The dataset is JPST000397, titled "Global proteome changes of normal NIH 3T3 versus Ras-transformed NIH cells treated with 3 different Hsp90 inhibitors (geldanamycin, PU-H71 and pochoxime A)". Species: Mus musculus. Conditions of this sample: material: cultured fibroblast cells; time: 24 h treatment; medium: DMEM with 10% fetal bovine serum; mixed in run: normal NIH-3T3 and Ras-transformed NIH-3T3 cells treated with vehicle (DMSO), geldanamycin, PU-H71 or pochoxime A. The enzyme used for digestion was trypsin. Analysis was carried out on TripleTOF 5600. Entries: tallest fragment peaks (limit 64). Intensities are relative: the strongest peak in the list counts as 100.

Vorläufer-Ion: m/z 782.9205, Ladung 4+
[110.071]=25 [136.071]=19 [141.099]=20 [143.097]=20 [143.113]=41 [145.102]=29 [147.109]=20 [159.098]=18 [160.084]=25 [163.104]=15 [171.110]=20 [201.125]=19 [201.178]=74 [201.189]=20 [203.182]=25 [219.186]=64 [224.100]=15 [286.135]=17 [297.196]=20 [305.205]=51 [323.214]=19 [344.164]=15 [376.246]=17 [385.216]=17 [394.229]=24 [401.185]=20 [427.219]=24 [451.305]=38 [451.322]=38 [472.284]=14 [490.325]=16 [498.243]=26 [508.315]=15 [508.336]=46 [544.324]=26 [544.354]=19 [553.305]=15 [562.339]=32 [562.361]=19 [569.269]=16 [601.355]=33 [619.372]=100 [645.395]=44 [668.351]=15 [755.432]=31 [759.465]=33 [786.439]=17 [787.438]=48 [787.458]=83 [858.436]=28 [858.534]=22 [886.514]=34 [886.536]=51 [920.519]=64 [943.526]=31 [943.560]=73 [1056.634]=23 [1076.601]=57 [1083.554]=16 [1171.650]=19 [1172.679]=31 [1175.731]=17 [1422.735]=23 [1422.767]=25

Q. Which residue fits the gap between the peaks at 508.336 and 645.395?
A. Difference 137.059, in line with histidine (H) (residue mass 137.059).

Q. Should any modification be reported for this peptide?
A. Yes, modified as follows: acetylation on the N-terminus, an iTRAQ 8-plex tag on K2, carbamidomethylation on C16 and an iTRAQ 8-plex tag on K24.

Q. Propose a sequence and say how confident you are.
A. [Acetyl]-SK[iTRAQ8plex]GPAVGIDLGTTYSC[Carbamidomethyl]VGVFQHGK[iTRAQ8plex], 0.99

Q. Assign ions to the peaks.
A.
| m/z | ion |
|---|---|
| 619.372 | b3 |
| 787.458 | b5 |
| 943.560 | b7 |
| 920.519 | y5 |
| 1076.601 | y7 |
| 886.536 | b6 |
| 508.336 | y2 |
| 645.395 | y3 |
| 451.322 | y1 |
| 601.355 | b3-H2O |
| 759.465 | a5 |
| 110.071 | imm. H |
| 394.229 | b5++ |
| 1056.634 | b8 |
| 1422.735 | y10 |
| 858.534 | a6 |
| 562.361 | b2 |
| 1171.650 | b9 |
| 490.325 | y2-H2O |
| 668.351 | y9++ |
| 472.284 | b7++ |

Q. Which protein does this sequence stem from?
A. Heat shock cognate 71 kDa protein (Hspa8, P63017), residues 2 to 25.